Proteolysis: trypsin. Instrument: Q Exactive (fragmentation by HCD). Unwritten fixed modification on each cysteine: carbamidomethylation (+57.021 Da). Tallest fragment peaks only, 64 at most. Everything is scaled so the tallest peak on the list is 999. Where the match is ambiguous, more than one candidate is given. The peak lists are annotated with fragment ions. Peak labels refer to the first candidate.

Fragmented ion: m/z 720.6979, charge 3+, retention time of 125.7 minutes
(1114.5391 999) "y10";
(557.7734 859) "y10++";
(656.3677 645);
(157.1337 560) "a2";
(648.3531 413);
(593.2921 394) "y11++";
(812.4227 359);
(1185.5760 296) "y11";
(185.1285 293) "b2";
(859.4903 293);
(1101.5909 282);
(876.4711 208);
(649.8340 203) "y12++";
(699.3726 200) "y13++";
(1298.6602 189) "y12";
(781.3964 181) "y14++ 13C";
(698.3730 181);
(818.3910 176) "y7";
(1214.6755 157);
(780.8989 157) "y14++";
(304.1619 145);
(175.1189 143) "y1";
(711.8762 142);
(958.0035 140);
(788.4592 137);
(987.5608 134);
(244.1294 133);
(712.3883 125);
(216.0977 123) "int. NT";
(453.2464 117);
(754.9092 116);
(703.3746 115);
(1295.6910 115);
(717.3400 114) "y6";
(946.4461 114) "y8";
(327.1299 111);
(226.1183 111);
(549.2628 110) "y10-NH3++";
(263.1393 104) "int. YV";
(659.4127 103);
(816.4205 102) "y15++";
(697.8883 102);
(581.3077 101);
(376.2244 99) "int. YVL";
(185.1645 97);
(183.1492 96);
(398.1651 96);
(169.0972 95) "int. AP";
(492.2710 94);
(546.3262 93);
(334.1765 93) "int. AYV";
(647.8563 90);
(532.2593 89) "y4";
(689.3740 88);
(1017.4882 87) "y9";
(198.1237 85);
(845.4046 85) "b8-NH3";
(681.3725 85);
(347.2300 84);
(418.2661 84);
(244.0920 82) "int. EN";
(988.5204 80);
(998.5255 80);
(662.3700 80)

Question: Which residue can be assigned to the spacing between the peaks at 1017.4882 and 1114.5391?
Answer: The gap comes to 97.0509. The residue that fits is proline (P), residue mass 97.0528.

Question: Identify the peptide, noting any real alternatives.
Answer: AIENTAYVLAPAQTGQHYGR
Confidence in the match: firm, 99%

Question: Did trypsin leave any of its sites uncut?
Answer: Count: 0.

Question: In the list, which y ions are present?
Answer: y1, y4, y6, y7, y8, y9, y10, y11, y12, y13, y14 and y15.

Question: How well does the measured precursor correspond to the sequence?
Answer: The error is -1.9 ppm relative to the theoretical m/z of 720.6993.

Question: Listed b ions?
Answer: b2.